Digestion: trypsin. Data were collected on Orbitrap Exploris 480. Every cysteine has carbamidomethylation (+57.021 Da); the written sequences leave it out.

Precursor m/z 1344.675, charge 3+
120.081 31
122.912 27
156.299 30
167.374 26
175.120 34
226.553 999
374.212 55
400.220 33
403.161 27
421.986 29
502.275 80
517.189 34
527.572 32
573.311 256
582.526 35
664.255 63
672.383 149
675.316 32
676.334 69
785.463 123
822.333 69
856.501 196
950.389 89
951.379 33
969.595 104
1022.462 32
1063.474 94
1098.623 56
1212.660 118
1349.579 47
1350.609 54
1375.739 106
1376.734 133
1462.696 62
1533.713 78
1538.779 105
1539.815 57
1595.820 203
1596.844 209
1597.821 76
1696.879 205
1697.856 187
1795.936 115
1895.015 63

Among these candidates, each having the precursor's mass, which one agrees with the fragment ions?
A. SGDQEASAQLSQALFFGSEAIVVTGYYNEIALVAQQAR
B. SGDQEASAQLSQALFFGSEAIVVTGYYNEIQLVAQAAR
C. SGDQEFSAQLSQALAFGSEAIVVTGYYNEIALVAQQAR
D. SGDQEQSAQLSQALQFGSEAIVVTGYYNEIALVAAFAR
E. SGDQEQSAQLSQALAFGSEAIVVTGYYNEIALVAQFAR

The answer is C, SGDQEFSAQLSQALAFGSEAIVVTGYYNEIALVAQQAR. b and y ions matched to peaks: 18 for A, 13 for B, 24 for C, 2 for D and 2 for E.

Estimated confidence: 0.99
Peak identities: y5 at 573.31, y30-H2O 2+ at 1596.84, y15 at 1696.88, y14 at 1595.82, y8 at 856.50, y6 at 672.38, y12 isotope at 1376.73, y7 at 785.46, y11 at 1212.66, y16 at 1795.94, y12 at 1375.74, y13 at 1538.78, y9 at 969.60, b10 at 1063.47, b9 at 950.39, y4 at 502.28, b15 at 1533.71, b8 at 822.33, y17 at 1895.02, b6 at 664.26, b14 at 1462.70, y10 at 1098.62, y3 at 374.21, b13 at 1349.58, b5 at 517.19, y1 at 175.12, internal-SAQL at 400.22, immonium F at 120.08